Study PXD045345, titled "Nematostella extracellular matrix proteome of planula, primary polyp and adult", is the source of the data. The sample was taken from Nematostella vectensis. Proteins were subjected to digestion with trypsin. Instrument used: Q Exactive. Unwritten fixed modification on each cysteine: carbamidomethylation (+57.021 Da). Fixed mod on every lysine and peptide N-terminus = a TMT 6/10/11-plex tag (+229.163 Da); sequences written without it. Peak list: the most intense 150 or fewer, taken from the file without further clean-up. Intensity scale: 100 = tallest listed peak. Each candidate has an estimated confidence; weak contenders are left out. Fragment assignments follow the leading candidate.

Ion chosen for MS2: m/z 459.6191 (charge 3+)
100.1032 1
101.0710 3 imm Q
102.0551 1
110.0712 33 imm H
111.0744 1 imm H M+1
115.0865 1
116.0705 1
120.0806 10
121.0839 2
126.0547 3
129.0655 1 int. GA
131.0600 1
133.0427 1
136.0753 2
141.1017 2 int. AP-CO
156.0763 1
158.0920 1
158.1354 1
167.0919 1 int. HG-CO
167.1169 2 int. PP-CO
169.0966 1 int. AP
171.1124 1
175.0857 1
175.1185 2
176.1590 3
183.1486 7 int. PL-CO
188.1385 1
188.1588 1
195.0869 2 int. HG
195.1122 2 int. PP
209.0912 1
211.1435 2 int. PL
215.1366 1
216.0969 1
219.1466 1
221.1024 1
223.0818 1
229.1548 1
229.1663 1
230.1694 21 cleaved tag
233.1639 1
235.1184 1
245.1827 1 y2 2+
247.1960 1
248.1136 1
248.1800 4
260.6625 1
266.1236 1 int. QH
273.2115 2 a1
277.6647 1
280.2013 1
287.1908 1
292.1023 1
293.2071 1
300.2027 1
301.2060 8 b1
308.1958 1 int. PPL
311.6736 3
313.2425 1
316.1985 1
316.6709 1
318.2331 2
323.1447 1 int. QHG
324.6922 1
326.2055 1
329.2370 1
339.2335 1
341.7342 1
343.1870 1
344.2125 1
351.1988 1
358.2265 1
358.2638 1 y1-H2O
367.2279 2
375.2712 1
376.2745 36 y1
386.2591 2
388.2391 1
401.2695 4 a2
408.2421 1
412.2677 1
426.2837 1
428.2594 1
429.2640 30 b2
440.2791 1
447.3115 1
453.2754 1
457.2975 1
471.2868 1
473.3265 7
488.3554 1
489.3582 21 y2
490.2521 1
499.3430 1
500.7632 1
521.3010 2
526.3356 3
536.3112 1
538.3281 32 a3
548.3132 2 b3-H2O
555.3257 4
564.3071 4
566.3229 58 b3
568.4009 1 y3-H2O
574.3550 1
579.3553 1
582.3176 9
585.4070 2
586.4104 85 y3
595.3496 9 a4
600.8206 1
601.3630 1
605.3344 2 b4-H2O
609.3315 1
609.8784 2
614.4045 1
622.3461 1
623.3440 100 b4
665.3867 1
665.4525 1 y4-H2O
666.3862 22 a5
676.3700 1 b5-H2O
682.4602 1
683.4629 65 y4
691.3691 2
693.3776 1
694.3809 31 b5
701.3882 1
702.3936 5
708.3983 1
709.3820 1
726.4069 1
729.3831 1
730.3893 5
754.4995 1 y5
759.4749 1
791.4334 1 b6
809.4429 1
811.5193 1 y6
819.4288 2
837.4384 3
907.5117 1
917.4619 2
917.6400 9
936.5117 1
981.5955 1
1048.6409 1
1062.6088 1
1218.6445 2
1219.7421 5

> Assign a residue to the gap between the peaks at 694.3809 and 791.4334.
The match is proline (P): gap 97.0525, residue mass 97.0528.

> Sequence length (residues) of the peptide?
The peptide has 9 residues.

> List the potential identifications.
{"AQHGAPPLK": "99%"}